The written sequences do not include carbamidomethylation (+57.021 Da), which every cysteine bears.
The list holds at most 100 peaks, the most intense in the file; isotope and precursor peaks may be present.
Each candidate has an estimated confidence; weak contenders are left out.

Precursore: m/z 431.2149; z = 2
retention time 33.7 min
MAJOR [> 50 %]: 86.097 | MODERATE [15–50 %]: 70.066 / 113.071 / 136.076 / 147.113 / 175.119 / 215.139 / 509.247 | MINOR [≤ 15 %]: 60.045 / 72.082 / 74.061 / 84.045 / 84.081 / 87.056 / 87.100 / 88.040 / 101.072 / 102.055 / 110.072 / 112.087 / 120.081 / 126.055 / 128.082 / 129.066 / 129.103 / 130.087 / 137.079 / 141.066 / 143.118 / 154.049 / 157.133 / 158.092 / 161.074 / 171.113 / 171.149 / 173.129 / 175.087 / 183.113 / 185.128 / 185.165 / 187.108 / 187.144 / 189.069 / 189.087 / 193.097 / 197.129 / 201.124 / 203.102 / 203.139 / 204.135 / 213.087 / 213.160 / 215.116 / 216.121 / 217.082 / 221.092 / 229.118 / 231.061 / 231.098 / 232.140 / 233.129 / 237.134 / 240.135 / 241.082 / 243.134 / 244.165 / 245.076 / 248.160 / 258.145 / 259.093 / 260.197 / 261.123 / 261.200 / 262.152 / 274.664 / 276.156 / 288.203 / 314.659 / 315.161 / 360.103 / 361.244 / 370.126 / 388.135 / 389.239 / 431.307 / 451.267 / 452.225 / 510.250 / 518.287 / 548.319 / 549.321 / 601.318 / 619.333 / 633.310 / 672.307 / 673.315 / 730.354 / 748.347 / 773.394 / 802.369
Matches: {"LDDELEK": "98%"}
Formula: C36H60N8O16
Theoretical neutral mass: 860.4127 Da
Bonds covered: 6 of 6
Observed mass: 860.415 Da
Order not fixed by the main ion series: none
Assignments: 147.113: y1 | 276.156: y2 | 389.239: y3 | 518.287: y4 | 633.310: y5 | 748.347: y6 | 229.118: b2 | 129.103: y1-H2O | 130.087: y1-NH3 | 258.145: y2-H2O | 201.124: a2 | 360.103: internal-DDE | 84.045: Imm-E-H2O | 84.081: Imm-K-NH3 | 86.097: Imm-L/I | 88.040: Imm-D | 102.055: Imm-E | 87.100: Imm-L/I isotope

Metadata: Species listed for the study: Caenorhabditis elegans and Homo sapiens. Enzymatic digestion was performed using trypsin. Data were collected with HCD fragmentation on Q Exactive HF.